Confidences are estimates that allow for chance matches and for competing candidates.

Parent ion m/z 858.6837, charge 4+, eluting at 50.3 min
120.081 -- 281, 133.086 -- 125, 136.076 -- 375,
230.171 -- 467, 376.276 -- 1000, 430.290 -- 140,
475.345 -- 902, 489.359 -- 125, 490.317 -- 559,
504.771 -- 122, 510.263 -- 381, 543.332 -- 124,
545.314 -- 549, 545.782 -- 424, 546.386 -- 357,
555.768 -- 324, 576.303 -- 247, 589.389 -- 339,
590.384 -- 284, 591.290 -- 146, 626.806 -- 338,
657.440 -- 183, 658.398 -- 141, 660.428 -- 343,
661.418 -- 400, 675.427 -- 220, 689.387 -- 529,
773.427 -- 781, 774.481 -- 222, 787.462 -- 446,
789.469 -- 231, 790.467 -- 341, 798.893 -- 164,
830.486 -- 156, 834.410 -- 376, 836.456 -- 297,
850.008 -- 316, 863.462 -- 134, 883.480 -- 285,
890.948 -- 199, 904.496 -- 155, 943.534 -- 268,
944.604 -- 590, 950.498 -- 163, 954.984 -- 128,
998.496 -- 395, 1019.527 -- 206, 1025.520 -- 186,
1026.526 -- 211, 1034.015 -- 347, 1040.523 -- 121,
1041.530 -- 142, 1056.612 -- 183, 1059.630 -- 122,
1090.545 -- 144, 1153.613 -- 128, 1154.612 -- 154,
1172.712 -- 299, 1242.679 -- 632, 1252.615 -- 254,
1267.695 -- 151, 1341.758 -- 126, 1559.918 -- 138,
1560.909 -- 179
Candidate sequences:
1. (tmt)-SC(cam)VLFNC(cam)AALASQIAAEQNLDNDEGLK(tmt) with a sodium ion in place of a proton (+21.982 Da); the site is not settled (confidence 90%)
Protein: Programmed cell death 6-interacting protein (Pdcd6ip, Q9QZA2); Organism: Rattus norvegicus
What each peak is:
376.276 y1
489.359 y2
546.386 y3
675.427 y4
904.496 y6
1019.527 y7
510.263 y7^2
798.893 y12^2
834.410 y13^2
890.948 y14^2
954.984 y15^2
998.496 y16^2
1034.015 y17^2
1090.545 y18^2
576.303 b3
689.387 b4
836.456 b5
950.498 b6
1252.615 b9
658.398 y4-NH3
773.427 y5-NH3
120.081 imm. F
230.171 intact tag

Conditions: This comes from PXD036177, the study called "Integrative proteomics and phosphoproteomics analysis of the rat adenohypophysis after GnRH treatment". Material from Rattus norvegicus was analysed. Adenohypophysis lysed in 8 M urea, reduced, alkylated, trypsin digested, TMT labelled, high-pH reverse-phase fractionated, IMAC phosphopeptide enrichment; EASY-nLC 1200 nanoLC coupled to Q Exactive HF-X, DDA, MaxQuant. Recorded for this sample: material: adenohypophysis; multiplexed conditions: negative control and GnRH (gonadorelin) treated. The sample was digested using trypsin. Which fragmentation method? HCD.